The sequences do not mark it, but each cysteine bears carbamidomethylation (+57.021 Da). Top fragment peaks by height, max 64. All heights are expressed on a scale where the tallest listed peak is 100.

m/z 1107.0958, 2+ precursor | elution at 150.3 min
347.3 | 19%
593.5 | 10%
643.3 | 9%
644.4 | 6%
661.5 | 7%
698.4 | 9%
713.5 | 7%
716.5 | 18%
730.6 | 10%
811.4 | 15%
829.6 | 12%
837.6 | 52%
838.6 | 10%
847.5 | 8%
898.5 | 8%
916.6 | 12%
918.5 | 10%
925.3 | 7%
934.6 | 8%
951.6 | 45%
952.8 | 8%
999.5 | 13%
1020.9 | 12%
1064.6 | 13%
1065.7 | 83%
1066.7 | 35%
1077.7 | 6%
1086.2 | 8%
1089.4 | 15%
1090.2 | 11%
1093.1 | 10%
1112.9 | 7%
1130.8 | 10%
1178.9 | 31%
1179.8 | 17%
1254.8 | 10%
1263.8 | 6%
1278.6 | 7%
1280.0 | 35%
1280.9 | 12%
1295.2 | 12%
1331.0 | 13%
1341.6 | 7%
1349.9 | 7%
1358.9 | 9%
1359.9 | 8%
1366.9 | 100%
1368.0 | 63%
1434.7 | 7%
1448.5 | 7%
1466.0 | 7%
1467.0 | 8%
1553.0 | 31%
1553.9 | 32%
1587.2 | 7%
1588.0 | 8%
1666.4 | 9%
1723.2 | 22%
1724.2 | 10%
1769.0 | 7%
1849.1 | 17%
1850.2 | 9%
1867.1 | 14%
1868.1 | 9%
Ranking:
  EFTIGLSVSTLNNPFFVSLK (firm)
Modified residues: none; Mass error: -0.4 ppm; Bonds covered: 12 of 19; From protein: Ribose import binding protein RbsB (rbsB, P36949); Location: 37-56; Species: Bacillus subtilis; Neutral mass: 2212.177 Da
Peak annotations:
mz,ion
347.3,y3
593.5,y5
643.3,b6-H2O
661.5,b6
730.6,b7-H2O
829.6,b8-H2O
837.6,y7
838.6,y7 isotope
847.5,b8
916.6,b9-H2O
918.5,y17^2
951.6,y8
952.8,y8 isotope
1065.7,y9
1066.7,y9 isotope
1130.8,b11-H2O
1178.9,y10
1179.8,y10 isotope
1280.0,y11
1280.9,y11 isotope
1349.9,y12-NH3
1358.9,b13-H2O
1359.9,b13-H2O isotope
1366.9,y12
1368.0,y12 isotope
1466.0,y13
1467.0,y13 isotope
1553.0,y14
1553.9,y14 isotope
1723.2,y16
1724.2,y16 isotope
1849.1,b17-H2O
1850.2,b17-H2O isotope
1867.1,b17
1868.1,b17 isotope

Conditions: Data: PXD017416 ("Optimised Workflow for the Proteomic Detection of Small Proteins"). Organism: Bacillus subtilis subsp. subtilis str. 168. Experimental condition: strain: 168 trp+; material: cells; extract: Lys-C digest; method: LTQ Orbitrap Elite, CID. The method of fragmentation was CID. Fragment masses are of low resolution, good to about 0.5 m/z.